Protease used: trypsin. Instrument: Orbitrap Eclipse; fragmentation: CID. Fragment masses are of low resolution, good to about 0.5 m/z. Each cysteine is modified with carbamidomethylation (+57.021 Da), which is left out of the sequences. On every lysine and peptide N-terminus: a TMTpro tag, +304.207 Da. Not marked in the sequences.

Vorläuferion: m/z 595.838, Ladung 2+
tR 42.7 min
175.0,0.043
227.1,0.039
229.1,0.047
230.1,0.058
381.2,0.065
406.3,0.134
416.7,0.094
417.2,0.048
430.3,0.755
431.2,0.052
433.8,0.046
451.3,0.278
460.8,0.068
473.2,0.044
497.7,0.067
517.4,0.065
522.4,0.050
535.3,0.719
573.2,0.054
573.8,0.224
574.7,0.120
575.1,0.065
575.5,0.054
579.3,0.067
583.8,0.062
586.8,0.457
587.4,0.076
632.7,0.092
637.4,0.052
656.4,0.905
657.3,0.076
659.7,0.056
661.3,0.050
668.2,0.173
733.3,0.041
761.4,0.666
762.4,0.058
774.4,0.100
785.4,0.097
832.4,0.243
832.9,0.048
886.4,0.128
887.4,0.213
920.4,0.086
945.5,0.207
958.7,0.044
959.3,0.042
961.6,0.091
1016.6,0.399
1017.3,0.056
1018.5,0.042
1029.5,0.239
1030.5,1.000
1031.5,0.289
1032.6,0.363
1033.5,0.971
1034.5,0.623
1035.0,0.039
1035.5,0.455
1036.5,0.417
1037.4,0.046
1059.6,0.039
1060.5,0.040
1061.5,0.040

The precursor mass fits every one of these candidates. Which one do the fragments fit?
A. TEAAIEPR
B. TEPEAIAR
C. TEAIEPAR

It is B, TEPEAIAR. Matched fragment ions of the b and y series: 6 for A, 11 for B and 7 for C.

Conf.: firm
Annotated peaks:
| m/z | ion |
|---|---|
| 175.0 | y1 |
| 229.1 | y2-NH3 |
| 406.3 | b1 |
| 430.3 | y4 |
| 431.2 | y4 13C |
| 517.4 | b2-H2O |
| 535.3 | b2 |
| 586.8 | prec-H2O 2+ |
| 656.4 | y6 |
| 657.3 | y6 13C |
| 761.4 | b4 |
| 762.4 | b4 13C |
| 785.4 | y7 |
| 832.4 | b5 |
| 945.5 | b6 |
| 1016.6 | b7 |